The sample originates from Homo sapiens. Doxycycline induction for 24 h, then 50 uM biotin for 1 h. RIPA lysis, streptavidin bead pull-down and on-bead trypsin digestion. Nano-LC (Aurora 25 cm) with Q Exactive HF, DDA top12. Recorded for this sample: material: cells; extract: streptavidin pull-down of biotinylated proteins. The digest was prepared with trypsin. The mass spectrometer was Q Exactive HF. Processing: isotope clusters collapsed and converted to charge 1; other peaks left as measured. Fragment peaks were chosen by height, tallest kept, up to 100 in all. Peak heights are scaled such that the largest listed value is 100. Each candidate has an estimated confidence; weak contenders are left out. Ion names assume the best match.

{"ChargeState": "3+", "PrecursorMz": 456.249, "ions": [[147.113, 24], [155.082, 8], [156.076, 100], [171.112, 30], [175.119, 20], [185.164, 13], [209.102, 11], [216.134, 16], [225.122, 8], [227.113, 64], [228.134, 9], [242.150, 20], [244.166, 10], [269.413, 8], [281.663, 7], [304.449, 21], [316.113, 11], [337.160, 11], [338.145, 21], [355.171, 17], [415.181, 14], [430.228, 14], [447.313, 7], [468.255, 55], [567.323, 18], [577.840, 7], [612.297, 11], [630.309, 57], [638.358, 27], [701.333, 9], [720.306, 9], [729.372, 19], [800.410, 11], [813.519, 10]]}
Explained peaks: [(156.076, "y1"), (227.113, "y2"), (630.309, "b6"), (468.255, "y4"), (171.112, "int. AV"), (638.358, "y6"), (338.145, "y3-NH3"), (242.150, "int. LQ"), (729.372, "b7"), (567.323, "y5"), (355.171, "y3"), (216.134, "b2"), (415.181, "int. VDEA"), (430.228, "b4"), (800.410, "b8"), (316.113, "int. DEA"), (337.160, "y3-H2O"), (612.297, "b6-H2O"), (209.102, "y2-H2O")]
Candidate: SKVDEAVAVLQAH 0.99
Elemental formula: C59H99N17O20
Intensity explained: 76%
Bonds covered: 9 of 12
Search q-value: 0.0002
Precursor neutral mass: 1365.725 Da
Order taken from the database: S1-K2, V3-D4, E5-A6